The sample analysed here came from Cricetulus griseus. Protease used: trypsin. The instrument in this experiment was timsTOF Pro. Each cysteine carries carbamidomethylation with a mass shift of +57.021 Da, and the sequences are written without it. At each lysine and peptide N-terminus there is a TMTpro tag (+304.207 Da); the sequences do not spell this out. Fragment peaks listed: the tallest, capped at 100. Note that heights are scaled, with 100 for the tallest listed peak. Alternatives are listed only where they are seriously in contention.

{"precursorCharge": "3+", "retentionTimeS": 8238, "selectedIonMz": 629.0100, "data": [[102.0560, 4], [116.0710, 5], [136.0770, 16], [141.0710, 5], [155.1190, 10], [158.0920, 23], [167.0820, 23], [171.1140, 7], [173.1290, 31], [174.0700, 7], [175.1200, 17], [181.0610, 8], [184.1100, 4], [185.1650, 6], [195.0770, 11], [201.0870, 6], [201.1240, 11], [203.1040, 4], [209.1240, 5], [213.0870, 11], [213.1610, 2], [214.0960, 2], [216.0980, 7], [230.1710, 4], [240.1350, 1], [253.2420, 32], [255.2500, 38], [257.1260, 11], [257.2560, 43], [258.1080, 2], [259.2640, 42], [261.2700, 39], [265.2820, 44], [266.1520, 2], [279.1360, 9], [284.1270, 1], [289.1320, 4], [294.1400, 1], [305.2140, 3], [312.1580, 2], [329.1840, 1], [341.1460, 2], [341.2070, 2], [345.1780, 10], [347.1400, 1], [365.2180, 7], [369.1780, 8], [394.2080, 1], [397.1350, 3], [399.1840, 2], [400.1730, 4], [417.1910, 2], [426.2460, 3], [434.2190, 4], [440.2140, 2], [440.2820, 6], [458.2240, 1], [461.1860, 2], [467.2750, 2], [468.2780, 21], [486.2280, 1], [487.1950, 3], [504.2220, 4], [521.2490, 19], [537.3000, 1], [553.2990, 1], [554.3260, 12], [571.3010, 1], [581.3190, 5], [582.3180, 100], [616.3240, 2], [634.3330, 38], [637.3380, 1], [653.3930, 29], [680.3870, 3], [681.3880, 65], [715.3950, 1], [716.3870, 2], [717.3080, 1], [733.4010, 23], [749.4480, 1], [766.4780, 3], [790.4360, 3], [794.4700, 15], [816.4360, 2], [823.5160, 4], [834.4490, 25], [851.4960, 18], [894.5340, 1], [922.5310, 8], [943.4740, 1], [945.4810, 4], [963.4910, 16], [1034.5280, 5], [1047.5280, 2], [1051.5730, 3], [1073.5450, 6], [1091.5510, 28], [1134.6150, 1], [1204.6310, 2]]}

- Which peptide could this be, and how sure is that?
  1. YNVLGAETVLSQMR: 99%

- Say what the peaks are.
  y1 175.12; y3 434.22; y4 521.25; y5 634.33; y6 733.40; y7 834.45; y8 963.49; y9 1034.53; y10 1091.55; y11 1204.63; b1 468.28; b2 582.32; b3 681.39; b4 794.47; b5 851.50; b6 922.53; b7 1051.57; y1-NH3 158.09; y2-NH3 289.13; y3-NH3 417.19; y4-NH3 504.22; y5-H2O 616.32; y6-H2O 715.40; y7-H2O 816.44; y8-H2O 945.48; y10-H2O 1073.55; b8-H2O 1134.62; a1 440.28; a2 554.33; a3 653.39; a4 766.48; a6 894.53; int. LG 171.11; int. TV-CO 173.13; int. VL-CO 185.17; int. AE 201.09; int. TV 201.12; int. VL 213.16; int. SQ 216.10; int. GAE 258.11; int. LSQ 329.18; int. SQM 347.14; imm E 102.06; imm Y 136.08; intact tag 305.21